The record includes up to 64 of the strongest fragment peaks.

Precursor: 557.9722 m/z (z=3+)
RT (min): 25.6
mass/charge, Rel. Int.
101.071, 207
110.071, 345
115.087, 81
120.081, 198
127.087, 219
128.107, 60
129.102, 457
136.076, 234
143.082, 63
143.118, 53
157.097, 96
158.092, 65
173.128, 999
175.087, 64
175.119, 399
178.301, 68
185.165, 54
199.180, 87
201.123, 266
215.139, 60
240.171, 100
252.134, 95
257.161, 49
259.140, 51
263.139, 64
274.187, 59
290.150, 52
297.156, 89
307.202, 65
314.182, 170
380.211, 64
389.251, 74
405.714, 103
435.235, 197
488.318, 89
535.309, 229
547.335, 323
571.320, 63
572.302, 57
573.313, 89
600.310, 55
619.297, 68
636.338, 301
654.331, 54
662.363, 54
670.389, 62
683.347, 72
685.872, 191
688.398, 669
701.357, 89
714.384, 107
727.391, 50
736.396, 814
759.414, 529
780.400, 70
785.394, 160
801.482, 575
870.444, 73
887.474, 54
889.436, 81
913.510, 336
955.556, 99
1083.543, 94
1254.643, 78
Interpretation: TVTVSDRPGGIAELTR (high, 90%)
Mods: none | Monoisotopic mass: 1670.8951 Da | Intensity explained: 37% | Protein match: L-serine deaminase (O3P69_003693, A0AAW0UG80) | Species: Scylla paramamosain | Neutral mass: 1670.895 Da | Specificity: one end was not made by the enzyme
Annotated peaks: y1+ at 175.119; y3+ at 389.251; y9+ at 913.510; y10++ at 535.309; y12++ at 636.338; y13++ at 685.872; y14++ at 736.396; b2+ at 201.123; y1-NH3+ at 158.092; y2-NH3+ at 259.140; y5-H2O+ at 571.320; y5-NH3+ at 572.302; y12-NH3+ at 1254.643; y14-H2O++ at 727.391; a2+ at 173.128; internal-LT at 215.139

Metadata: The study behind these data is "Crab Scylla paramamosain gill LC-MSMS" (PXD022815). Material from Scylla paramamosain was analysed. The digestion used trypsin. Which instrument and fragmentation? Orbitrap Fusion Lumos and HCD.